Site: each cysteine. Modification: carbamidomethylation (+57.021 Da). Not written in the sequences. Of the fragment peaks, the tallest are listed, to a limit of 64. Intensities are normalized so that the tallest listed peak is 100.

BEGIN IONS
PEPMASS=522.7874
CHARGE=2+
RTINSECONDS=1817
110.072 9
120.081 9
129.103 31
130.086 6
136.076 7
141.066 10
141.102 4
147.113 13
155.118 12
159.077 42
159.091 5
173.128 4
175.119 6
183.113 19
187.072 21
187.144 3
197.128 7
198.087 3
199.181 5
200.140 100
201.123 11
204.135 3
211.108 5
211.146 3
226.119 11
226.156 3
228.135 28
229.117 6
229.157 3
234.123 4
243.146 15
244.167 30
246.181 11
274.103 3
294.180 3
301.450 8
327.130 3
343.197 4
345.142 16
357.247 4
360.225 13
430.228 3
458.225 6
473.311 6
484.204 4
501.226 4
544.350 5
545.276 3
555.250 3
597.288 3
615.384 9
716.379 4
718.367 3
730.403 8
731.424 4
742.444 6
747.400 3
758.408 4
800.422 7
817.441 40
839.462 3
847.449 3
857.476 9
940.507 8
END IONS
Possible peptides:
1) NLSDAAINKV (confidence 99%)
Modified residues: none; Calculated monoisotopic mass: 1043.5611 Da; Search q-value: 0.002; Source protein: Sulfotransferase (sult3st2, Q1L875); Observed mass: 1043.560 Da; Peptide ends: one end was not made by the enzyme
Fragment matches:
* 200.140 = a2+
* 817.441 = y8+
* 228.135 = b2+
* 345.142 = SDAA internal
* 360.225 = y3+
* 246.181 = y2+
* 615.384 = y6+
* 730.403 = y7+
* 800.422 = y8-NH3+
* 473.311 = y4+
* 544.350 = y5+
* 211.108 = b2-NH3+
* 343.197 = y3-NH3+
* 501.226 = b5+
* 484.204 = b5-NH3+
* 229.157 = y2-NH3+
* 555.250 = b6-NH3+
* 274.103 = SDA internal

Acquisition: Biological source: Danio rerio. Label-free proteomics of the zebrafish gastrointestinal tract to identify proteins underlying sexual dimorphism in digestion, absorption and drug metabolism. Sample details: material: gastrointestinal tract. Peptides were produced with trypsin as the protease. Instrument: Q Exactive HF (fragmentation by HCD).